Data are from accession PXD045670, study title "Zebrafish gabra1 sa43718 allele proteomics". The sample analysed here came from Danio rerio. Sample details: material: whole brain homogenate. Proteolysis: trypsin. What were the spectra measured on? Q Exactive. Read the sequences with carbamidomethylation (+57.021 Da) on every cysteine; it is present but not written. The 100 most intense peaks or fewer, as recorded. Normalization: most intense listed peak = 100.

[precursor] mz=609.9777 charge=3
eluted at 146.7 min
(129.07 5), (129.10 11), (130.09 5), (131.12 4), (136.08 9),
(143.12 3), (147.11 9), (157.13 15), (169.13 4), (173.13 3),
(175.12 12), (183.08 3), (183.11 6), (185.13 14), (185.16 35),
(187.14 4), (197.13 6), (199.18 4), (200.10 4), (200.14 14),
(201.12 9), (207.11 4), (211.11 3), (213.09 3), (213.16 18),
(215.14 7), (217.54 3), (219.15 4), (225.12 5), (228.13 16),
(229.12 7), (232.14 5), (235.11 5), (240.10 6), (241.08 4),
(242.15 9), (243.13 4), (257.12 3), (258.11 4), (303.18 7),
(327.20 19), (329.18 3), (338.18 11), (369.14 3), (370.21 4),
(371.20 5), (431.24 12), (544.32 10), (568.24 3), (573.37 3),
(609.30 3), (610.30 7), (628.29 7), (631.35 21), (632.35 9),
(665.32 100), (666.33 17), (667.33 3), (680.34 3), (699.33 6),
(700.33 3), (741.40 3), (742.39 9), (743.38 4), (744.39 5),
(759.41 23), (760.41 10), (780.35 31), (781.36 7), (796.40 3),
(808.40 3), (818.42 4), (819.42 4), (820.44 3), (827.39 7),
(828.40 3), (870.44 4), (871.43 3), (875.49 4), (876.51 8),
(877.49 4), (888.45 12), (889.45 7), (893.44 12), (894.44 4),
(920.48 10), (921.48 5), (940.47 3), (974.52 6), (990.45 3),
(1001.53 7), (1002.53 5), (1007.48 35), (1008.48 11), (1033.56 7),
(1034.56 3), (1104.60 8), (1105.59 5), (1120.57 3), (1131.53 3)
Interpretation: LQQEEAQLEQSLQAGR
Certainty: 0.99
Next best: none found
Molecular formula: C75H126N24O29 | Theoretical neutral mass: 1826.9123 Da | Precursor error: -0.5 ppm | Cleavages seen: 13 of 15 | Protein: Epidermal growth factor receptor substrate 15-like 1 isoform X1 (eps15l1a, A0A8M9PFY2) | Location: 549-564
Annotation:
175.12 y1
225.12 b2-NH3
232.14 y2
242.15 b2
257.12 internal-QAG
303.18 y3
329.18 internal-QSL
370.21 b3
431.24 y4
544.32 y5
628.29 b5
631.35 y6
632.35 y6 isotope
699.33 b6
700.33 b6 isotope
741.40 y7-H2O
742.39 y7-NH3
759.41 y7
760.41 y7 isotope
827.39 b7
828.40 b7 isotope
870.44 y8-H2O
871.43 y8-NH3
888.45 y8
889.45 y8 isotope
940.47 b8
1001.53 y9
1002.53 y9 isotope